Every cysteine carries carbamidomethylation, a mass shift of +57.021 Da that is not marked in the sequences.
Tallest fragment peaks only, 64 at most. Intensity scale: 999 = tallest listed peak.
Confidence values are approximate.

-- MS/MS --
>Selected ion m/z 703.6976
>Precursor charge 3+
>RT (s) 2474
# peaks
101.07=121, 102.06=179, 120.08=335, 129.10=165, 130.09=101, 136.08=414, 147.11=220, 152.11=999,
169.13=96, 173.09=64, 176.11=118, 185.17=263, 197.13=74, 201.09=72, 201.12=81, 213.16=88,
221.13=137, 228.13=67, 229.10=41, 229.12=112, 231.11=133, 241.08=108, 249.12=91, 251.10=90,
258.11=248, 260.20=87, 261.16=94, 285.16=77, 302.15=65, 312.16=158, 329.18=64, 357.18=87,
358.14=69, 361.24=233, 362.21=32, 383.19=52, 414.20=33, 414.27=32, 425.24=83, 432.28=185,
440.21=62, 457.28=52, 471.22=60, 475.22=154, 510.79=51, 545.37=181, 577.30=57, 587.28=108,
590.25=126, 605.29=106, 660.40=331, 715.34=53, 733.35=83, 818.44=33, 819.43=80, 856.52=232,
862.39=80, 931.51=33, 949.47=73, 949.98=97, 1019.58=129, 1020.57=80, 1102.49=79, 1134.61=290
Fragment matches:
y1 +K	147.11
y2 +L	260.20
y3 +T	361.24
y4 +A	432.28
y5 +I	545.37
y6 +D	660.40
y7 +K(+68.03)	856.52
y8 +Y	1019.58
y9 +D	1134.61
b2 +FT	249.12
b6	605.29
b7 +Q	733.35
b8 +E	862.39
y1-H2O	129.10
y1-NH3	130.09
y4-H2O	414.27
b2-H2O	231.11
b3-H2O	302.15
b6-H2O	587.28
b7-H2O	715.34
a2	221.13
a6	577.30
int TA	173.09
int AE	201.09
int ID-CO	201.12
int VQ	228.13
int ID	229.12
int QE	258.11
int GVQ	285.16
int K(+68.03)D	312.16
int VQE	357.18
int EGVQ	414.20
int K(+68.03)DI	425.24
int DYK(+68.03)	475.22
int DYK(+68.03)D	590.25
imm(Q)	101.07
imm(E)	102.06
imm(F)	120.08
imm(Y)	136.08
First choice: FTAEGVQEIDYK(+68.03)DIATLK
Assignment confidence: 99%
Other candidates: none found
Modified residues: crotonylation on K12 | Chemical formula: C96H149N21O32 | Backbone bonds with an ion: 13 of 17 | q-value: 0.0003 | Protein match: Small ribosomal subunit protein bS18 (rpsR, P0A7T9) | Position in protein: 13-30 | Measured neutral mass: 2108.071 Da

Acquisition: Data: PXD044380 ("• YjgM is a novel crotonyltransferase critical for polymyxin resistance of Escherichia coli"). Species of origin: Escherichia coli. enzyme=trypsin. MS/MS on Q Exactive, fragmentation by HCD.